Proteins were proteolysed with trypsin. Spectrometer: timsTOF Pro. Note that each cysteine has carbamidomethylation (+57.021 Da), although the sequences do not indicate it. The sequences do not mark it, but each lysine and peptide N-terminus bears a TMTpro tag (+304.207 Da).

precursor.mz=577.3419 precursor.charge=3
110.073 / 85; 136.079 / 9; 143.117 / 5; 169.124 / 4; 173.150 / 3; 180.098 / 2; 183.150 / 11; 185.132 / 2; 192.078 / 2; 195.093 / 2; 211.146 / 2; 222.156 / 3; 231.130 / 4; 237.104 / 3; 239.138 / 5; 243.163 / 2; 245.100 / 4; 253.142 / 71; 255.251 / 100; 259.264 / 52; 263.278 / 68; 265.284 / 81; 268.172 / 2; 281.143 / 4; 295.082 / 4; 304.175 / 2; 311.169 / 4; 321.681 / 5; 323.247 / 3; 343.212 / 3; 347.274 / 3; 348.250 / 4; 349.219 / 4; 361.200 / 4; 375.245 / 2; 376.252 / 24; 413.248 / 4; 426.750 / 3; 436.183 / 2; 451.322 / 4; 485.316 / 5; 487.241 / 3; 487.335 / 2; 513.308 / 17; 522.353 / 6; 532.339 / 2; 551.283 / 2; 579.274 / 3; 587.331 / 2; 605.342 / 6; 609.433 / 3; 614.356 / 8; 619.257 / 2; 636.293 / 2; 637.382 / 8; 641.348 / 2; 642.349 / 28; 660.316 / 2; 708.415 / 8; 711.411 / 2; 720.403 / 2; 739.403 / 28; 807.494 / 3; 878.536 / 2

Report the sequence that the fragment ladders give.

In neutral form, the 3+ precursor at m/z 577.3419 has a mass of 1729.004 Da.

From the C-terminus, the y series, with water plus one proton (19.018) as its origin:
y1 451.322: +432.304 = K(+304.21)
y2 522.353: +71.031 = A
y3 637.382: +115.029 = D
y4 708.415: +71.033 = A
y5 807.494: +99.079 = V
y6 878.536: +71.042 = A
The gap from the last y ion to the whole peptide (MH+) is 851.48, which corresponds to a gap of unknown composition

For the b series, read from the N-terminus and start from a proton (1.007):
b1 376.252: +375.245 = A with the terminal +304.21
b2 513.308: +137.056 = H
b3 642.349: +129.041 = E
b4 739.403: +97.054 = P

Across the two ladders, b 739.403 to the complement of y 878.536: 113.08 = L/I

So the match is AHEPLAVADAK, and its mass works out to 1729.002 Da. The steps do not tell L from I, so the letters chosen there are not shown by the ladders.

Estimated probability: 0.99
Interpreted peaks: 110.073 = H immonium; 321.681 = b3^2; 348.250 = a1; 361.200 = b4-H2O^2; 376.252 = b1; 426.750 = b5^2; 451.322 = y1; 485.316 = a2; 513.308 = b2; 522.353 = y2; 614.356 = a3; 637.382 = y3; 642.349 = b3; 708.415 = y4; 711.411 = a4; 739.403 = b4; 807.494 = y5; 878.536 = y6